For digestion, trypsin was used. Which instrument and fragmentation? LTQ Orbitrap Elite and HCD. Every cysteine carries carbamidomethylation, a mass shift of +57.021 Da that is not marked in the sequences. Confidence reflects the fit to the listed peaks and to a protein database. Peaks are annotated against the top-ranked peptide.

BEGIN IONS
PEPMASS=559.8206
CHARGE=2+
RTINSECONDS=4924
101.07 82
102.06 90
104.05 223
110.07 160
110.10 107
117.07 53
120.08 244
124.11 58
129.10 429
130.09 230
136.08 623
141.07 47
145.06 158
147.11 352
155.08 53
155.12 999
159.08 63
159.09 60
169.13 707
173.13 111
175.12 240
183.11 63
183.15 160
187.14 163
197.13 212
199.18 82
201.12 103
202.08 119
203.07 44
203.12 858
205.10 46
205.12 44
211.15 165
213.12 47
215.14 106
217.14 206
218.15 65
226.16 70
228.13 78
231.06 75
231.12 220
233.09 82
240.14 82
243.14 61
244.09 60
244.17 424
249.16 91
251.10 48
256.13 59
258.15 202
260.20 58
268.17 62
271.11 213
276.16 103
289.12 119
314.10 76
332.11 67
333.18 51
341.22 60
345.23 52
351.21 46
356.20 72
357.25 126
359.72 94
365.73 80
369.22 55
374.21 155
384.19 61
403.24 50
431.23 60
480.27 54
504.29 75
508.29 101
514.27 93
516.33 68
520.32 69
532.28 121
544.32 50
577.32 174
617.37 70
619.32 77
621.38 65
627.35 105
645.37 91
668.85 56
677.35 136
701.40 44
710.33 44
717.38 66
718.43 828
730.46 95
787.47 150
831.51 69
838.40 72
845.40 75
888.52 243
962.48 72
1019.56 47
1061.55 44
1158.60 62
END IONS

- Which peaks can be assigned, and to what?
    147.11 y1
  244.17 y2
  357.25 y3
  520.32 y4
  730.46 y6
  365.73 y6++
  787.47 y7
  888.52 y8
  1019.56 y9
  231.12 b2
  129.10 y1-H2O
  130.09 y1-NH3
  226.16 y2-H2O
  203.12 a2
  256.13 internal TGP
  268.17 internal GPL
  369.22 internal TGPL
  374.21 internal PLY
  431.23 internal GPLY
  104.05 imm. M
  136.08 imm. Y

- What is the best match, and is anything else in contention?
  VMTGPLYLPK
Confidence in the match: 0.99
Other candidates: n/a

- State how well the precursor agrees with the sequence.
  The mass error is +5.4 ppm, as the calculated m/z is 559.8176.

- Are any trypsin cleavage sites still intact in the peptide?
  There are none.